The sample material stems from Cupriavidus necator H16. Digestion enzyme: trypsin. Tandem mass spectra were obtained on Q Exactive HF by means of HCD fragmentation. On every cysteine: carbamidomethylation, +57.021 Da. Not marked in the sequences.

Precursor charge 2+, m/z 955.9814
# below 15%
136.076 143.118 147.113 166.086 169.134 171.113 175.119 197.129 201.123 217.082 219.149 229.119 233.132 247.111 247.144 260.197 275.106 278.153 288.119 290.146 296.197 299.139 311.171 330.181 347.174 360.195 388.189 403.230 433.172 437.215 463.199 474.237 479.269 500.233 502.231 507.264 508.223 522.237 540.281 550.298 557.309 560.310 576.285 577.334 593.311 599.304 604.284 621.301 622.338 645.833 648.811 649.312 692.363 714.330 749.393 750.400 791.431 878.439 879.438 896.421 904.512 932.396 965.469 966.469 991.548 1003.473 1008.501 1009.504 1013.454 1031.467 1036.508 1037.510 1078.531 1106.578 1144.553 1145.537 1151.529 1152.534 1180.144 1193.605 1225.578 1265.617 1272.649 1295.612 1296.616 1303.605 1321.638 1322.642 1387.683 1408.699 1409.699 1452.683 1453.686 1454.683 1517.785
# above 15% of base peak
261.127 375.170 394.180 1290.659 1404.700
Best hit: FVM(+15.99)LNPSDSIVDW(+31.99)VLK
Estimated probability: 0.90
Modifications: oxidation on M3 and dioxidation on W13 | Precursor mass error: -0.7 ppm | Matched intensity: 60% | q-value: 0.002
Marked peaks:
mz,ion
147.113,y1
201.123,SI internal
219.149,a2
233.132,M(+15.99)L-CO internal
247.111,VM(+15.99) internal
247.144,b2
260.197,y2
261.127,M(+15.99)L internal
330.181,b3-CH4SO
360.195,VM(+15.99)L internal
375.170,M(+15.99)LN internal
394.180,b3
433.172,VDW(+31.99) internal
474.237,VM(+15.99)LN internal
479.269,a4
500.233,PSDSI internal
507.264,b4
557.309,b5-CH4SO
560.310,y4-NH3
577.334,y4
593.311,a5
599.304,PSDSIV internal
604.284,b5-NH3
621.301,b5
645.833,y11(2+)
692.363,y5
791.431,y6
904.512,y7
991.548,y8
1106.578,y9
1193.605,y10
1272.649,y11-H2O
1290.659,y11
1387.683,y12-NH3
1404.700,y12
1517.785,y13